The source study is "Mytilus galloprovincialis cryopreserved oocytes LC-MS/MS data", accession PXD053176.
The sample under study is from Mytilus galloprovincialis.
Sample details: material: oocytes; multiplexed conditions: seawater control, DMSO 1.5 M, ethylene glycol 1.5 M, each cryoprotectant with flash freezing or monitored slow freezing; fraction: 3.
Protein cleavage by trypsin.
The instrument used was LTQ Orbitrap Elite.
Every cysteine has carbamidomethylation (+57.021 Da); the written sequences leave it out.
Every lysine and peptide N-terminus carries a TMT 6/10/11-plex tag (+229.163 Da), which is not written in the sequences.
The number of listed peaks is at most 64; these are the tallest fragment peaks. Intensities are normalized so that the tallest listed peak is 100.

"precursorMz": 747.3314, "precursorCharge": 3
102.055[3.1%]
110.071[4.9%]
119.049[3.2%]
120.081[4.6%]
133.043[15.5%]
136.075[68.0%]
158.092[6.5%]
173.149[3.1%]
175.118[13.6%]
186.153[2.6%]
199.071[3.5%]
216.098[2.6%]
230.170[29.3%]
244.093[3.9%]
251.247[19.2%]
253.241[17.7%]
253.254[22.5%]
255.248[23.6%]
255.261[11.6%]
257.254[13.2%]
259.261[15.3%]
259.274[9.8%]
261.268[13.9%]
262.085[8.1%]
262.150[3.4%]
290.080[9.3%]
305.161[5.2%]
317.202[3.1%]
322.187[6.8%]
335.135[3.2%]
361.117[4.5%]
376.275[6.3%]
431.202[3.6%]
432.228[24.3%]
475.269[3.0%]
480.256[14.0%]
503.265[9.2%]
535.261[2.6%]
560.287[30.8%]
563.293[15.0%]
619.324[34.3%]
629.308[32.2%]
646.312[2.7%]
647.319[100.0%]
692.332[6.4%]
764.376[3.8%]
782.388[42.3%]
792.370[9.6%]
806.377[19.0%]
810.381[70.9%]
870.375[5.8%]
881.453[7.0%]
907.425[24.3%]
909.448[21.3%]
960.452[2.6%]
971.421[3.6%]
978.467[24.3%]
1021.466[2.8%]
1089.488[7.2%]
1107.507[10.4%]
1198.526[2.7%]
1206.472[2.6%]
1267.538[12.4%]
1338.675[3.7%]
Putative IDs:
- SDAGSYVCEATNEM(+15.99)GTFR	99%
Modified residues: oxidation on M14; Molecular formula: C89[13C]4H143N24[15N]O35S2; Theoretical neutral mass: 2238.9724 Da; Intensity explained: 77%; Bonds covered: 13 of 17; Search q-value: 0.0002; Protein match: Obscurin-RhoGEF (MGAL_10B050380, A0A8B6D3Z8); Neutral mass: 2238.972 Da; Order not fixed by the main ion series: C8-E9, N12-M14, G15-T16
Assigned peaks: 102.055: imm. E, 120.081: imm. F, 133.043: imm. C(cam), 136.075: imm. Y, 158.092: y1-NH3, 175.118: y1, 216.098: int. TN, 230.170: cleaved tag, 244.093: int. NE, 262.085: int. CE-CO, 290.080: int. CE, 305.161: y2-NH3, 317.202: b1, 322.187: y2, 361.117: int. CEA, 432.228: b2, 475.269: a3, 480.256: y4, 503.265: b3, 560.287: b4, 563.293: y5-CH4SO, 619.324: a5, 629.308: b5-H2O, 647.319: b5, 692.332: y6-CH4SO, 782.388: a6, 792.370: b6-H2O, 806.377: y7-CH4SO, 810.381: b6, 870.375: y7, 881.453: a7, 907.425: y8-CH4SO, 909.448: b7, 971.421: y8, 978.467: y9-CH4SO, 1107.507: y10-CH4SO, 1198.526: b9, 1267.538: y11-CH4SO